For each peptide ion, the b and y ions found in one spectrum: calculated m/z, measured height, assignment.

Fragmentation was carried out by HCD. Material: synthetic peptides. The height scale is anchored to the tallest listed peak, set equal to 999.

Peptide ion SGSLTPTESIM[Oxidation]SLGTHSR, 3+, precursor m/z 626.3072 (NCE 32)
145.06	80	b2
175.12	80	y1
232.09	240	b3
262.15	30	y2
345.18	30	b4
399.21	80	y3
446.22	130	b5
500.26	120	y4
509.26	60	y9^2+
552.78	30	y10^2+
557.28	390	y5
617.30	110	y11^2+
667.82	90	y12^2+
670.36	120	y6
716.35	999	y13^2+
757.40	310	y7
766.87	380	y14^2+
823.41	20	y15^2+
904.43	260	y8
1017.51	120	y9
1104.55	150	y10
1233.59	70	y11
1334.64	50	y12

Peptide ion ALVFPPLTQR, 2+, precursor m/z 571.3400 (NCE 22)
185.13	180	b2
284.20	470	b3
356.21	480	y6^2+
429.75	260	y7^2+
431.27	180	b4
479.28	70	y8^2+
528.32	20	b5
614.36	90	y5
711.41	999	y6
858.48	350	y7
957.55	90	y8

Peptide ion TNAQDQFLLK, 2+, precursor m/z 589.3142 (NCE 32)
147.11	500	y1
216.10	999	b2
260.20	320	y2
287.14	420	b3
373.28	210	y3
415.19	30	b4
446.25	70	y7^2+
520.35	170	y4
648.41	230	y5
763.43	699	y6
891.49	430	y7
962.53	899	y8
1076.57	30	y9

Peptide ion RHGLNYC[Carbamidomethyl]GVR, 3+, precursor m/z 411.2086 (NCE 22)
147.59	80	b2^2+
175.12	130	y1
176.10	50	b3^2+
232.64	140	b4^2+
246.12	120	y4^2+
274.19	30	y2
289.66	769	b5^2+
294.17	130	b2
327.66	250	y5^2+
331.21	849	y3
351.19	240	b3
371.19	290	b6^2+
384.68	100	y6^2+
451.21	110	b7^2+
464.27	320	b4
479.72	20	b8^2+
491.24	999	y4
538.26	20	y9^2+
578.32	669	b5
654.30	539	y5
741.38	190	b6
768.35	350	y6
938.45	20	y8

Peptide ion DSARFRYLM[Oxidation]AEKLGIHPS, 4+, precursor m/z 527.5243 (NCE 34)
106.05	20	y1
203.10	999	y2
251.15	30	y7^3+
312.18	40	y6^2+
340.16	70	y3
367.19	30	b6^2+
376.23	30	y7^2+
386.19	20	b9^3+
448.72	10	b7^2+
453.25	20	y4
505.26	60	b8^2+
510.27	230	y5
533.28	70	b13^3+
552.28	10	b14^3+
559.96	20	y14^3+
578.78	70	b9^2+
589.98	30	b15^3+
623.35	140	y6
635.66	509	b16^3+
678.82	160	b11^2+
742.87	130	b12^2+
751.45	30	y7
827.92	20	b14^2+